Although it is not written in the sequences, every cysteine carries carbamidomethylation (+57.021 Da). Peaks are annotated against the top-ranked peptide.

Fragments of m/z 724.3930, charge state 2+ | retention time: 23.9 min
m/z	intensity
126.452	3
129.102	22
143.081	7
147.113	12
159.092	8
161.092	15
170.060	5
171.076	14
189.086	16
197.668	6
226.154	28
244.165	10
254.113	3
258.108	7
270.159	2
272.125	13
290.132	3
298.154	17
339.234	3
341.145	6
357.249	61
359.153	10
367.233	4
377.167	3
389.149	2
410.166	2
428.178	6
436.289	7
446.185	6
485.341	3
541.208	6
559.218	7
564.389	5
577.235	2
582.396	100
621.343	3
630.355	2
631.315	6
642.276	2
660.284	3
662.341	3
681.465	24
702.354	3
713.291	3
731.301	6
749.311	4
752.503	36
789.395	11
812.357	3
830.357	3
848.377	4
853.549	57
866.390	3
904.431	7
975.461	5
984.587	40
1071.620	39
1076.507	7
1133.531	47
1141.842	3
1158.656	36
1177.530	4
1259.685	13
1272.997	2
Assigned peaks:
147.113 y1 +K
357.249 y3 +PL
485.341 y4 +K
582.396 y5 +P
681.465 y6 +V
752.503 y7 +A
853.549 y8 +T
984.587 y9 +M
1071.620 y10 +S
1158.656 y11 +S
630.355 y12²⁺ +T
189.086 b2 +TS
290.132 b3 +T
377.167 b4 +S
866.390 b9
129.102 y1-H2O
621.343 y12-H2O²⁺
171.076 b2-H2O
272.125 b3-H2O
359.153 b4-H2O
446.185 b5-H2O
749.311 b8-H2O
848.377 b9-H2O
161.092 a2
226.154 int PK
436.289 int PKPL
Best match: TSTSSMTAVPKPLK (99%)
Molecular formula: C62H110N16O21S | Monoisotopic mass: 1446.7752 Da | Mass error: -2.6 ppm | Species: Sordaria macrospora
Likely interfering peptide: WKGTADSGNAVWR, charge 2, m/z 724.36; its peaks: y7 789.395, y8 904.431, y9 975.461, y10 1076.507, y11 1133.531

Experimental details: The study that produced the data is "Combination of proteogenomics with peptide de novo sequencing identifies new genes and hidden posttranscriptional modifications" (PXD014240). Organism(s): Sordaria macrospora. Conditions of this sample: strain: R19027 (wild type); genotype: wild type; genome: PRJNA391581; material: mycelium; time: 7 days; medium: BMM liquid medium; method: trypsin digestion, pH 8. Protein digestion was performed with trypsin.